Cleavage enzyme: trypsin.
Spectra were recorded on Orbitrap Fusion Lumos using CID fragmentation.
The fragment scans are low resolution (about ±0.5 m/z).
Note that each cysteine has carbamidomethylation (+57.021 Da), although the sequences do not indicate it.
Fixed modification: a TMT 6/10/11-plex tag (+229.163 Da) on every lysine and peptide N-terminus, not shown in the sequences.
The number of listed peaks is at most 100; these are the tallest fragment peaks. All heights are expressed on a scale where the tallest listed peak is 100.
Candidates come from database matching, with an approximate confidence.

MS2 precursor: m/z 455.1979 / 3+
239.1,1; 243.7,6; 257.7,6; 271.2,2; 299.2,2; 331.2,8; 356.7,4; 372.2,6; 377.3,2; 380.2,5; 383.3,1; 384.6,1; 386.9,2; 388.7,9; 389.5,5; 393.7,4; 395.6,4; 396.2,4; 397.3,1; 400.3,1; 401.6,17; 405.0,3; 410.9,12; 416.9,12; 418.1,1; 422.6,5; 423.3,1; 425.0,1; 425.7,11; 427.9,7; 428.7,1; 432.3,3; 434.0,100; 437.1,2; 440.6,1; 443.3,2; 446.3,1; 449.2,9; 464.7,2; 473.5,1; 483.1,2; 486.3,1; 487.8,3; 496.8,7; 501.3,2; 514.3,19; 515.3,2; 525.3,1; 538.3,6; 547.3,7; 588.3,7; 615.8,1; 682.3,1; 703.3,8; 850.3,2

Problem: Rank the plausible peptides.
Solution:
1. FHM(ox)DSETHD - 0.99

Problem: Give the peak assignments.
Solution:
- y2, 271.2
- y3, 372.2
- y5, 588.3
- y6, 703.3
- y7++, 425.7
- b1, 377.3
- b2, 514.3
- b2++, 257.7
- b3++, 331.2
- b4++, 388.7
- b5++, 432.3
- b6++, 496.8
- b7++, 547.3
- b8+++, 410.9
- y7-H2O++, 416.9
- parent-H2O+++, 449.2
- b2 iso1, 515.3

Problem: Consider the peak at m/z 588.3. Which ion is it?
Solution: The signal at m/z 588.3 corresponds to y5, namely the last 5 residues (SETHD), charge 1+.

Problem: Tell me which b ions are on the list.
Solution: b1, b2, b3, b4, b5, b6, b7 and b8.

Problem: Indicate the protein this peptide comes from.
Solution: Exosome complex exonuclease RRP44 (DIS3, Q9Y2L1), residues 639 to 647.